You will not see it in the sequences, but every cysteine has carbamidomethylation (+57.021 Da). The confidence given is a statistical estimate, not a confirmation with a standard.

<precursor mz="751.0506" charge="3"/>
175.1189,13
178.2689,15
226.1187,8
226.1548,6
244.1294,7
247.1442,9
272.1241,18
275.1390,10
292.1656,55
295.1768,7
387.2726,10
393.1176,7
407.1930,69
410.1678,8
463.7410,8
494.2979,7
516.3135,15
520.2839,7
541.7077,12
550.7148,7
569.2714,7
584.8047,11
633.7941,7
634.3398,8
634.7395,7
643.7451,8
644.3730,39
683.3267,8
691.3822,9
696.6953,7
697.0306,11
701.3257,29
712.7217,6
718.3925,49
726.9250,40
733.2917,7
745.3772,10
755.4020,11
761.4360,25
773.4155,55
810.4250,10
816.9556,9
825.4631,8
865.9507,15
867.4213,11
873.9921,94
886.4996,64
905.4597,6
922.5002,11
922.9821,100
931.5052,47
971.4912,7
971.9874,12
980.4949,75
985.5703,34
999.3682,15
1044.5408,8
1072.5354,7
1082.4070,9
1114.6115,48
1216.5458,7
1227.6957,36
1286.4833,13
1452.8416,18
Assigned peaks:
175.1189,y1
387.2726,y3
516.3135,y4
644.3730,y5
773.4155,y6
886.4996,y7
985.5703,y8
1114.6115,y9
1227.6957,y10
1452.8416,y12
726.9250,y12++
810.4250,y13++
922.9821,y15++
980.4949,y16++
1044.5408,y17++
696.6953,y17+++
292.1656,b2
407.1930,b3
569.2714,b9++
633.7941,b10++
683.3267,b11++
755.4020,y6-H2O
761.4360,y13-H3PO4++
825.4631,y14-H3PO4++
873.9921,y15-H3PO4++
931.5052,y16-H3PO4++
971.4912,y16-H2O++
971.9874,y16-NH3++
275.1390,b2-NH3
701.3257,b6-H3PO4
463.7410,b8-H3PO4++
520.2839,b9-H3PO4++
584.8047,b10-H3PO4++
634.3398,b11-H3PO4++
718.3925,precursor-H3PO4+++
745.3772,precursor-NH3+++
226.1187,int. PQ
226.1548,int. PK
244.1294,int. KD
393.1176,int. PQS(ph)
697.0306,y17+++ isotope
Top hit: YKDPQS(ph)PKIEVLEQELVR (very high)
Mods: phosphorylation on S6 | Calculated mass: 2250.1297 Da | Mass error: +0.1 ppm | Stretches of unproven order: P4-Q5, P7-K8, L16-V17

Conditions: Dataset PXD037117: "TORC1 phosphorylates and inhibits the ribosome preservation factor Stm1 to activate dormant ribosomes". Organisms in this study: Saccharomyces cerevisiae and Homo sapiens. Sample conditions: extract: phosphopeptides (Fe(III)-IMAC enrichment). Analysis was carried out on Orbitrap Fusion Lumos.